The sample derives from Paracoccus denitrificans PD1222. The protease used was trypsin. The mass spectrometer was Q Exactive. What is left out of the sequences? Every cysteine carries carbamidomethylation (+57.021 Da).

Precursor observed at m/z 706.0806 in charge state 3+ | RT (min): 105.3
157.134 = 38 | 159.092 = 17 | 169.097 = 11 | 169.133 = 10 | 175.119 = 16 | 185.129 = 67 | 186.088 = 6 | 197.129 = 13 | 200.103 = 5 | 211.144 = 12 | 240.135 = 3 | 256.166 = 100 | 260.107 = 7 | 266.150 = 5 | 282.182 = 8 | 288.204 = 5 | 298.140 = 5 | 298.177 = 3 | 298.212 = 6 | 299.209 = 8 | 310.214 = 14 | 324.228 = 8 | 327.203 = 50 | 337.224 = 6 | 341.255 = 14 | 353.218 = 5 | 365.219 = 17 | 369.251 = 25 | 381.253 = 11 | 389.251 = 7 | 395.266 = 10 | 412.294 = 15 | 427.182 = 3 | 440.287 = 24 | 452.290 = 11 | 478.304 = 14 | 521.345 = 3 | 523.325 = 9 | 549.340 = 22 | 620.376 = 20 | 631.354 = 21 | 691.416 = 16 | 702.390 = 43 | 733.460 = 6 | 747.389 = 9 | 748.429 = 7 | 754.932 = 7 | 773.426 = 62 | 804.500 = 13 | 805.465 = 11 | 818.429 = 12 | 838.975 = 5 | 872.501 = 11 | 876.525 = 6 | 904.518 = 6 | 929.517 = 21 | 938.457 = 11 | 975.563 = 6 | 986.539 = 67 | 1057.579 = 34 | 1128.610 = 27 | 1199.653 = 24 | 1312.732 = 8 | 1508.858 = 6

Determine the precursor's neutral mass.
Take the m/z, subtract 1.00728, multiply what remains by 3, and you get 2115.220 Da.

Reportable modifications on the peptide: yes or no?
No, nothing to report.

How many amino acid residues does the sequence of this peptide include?
The peptide has 23 residues.

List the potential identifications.
1) ALALAPAPVLAAAGGVAANQTLR | 0.99

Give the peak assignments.
a2 = 157.13; int AP = 169.10; int PV-CO = 169.13; y1 = 175.12; b2 = 185.13; int AN = 186.09; int PV = 197.13; int AAG = 200.10; int APA = 240.14; b3 = 256.17; int PAP = 266.15; int LAP = 282.18; y2 = 288.20; int LAL = 298.21; int PVL = 310.21; int LAAA = 327.20; a4 = 341.26; int ALAP = 353.22; int PAPV = 365.22; b4 = 369.25; int APVL = 381.25; y3 = 389.25; a5 = 412.29; b5 = 440.29; int PVLAA = 452.29; int PAPVL = 478.30; int PVLAAA = 523.33; int PAPVLA = 549.34; y5 = 631.35; y6 = 702.39; y16++ = 754.93; y7 = 773.43; b9 = 804.50; y18++ = 838.98; y8 = 872.50; y9 = 929.52; y10 = 986.54; y11 = 1057.58; y12 = 1128.61; y13 = 1199.65; y14 = 1312.73; y16 = 1508.86

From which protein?
tRNA N6-adenosine threonylcarbamoyltransferase (tsaD, A1B3J6), residues 262 to 284.

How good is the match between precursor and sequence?
Theoretical m/z 706.0794; mass error +1.7 ppm.

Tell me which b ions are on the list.
b2, b3, b4, b5 and b9.

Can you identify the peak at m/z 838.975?
The ion at m/z 838.975 is y18++, corresponding to the last 18 residues (PAPVLAAAGGVAANQTLR), charge 2+.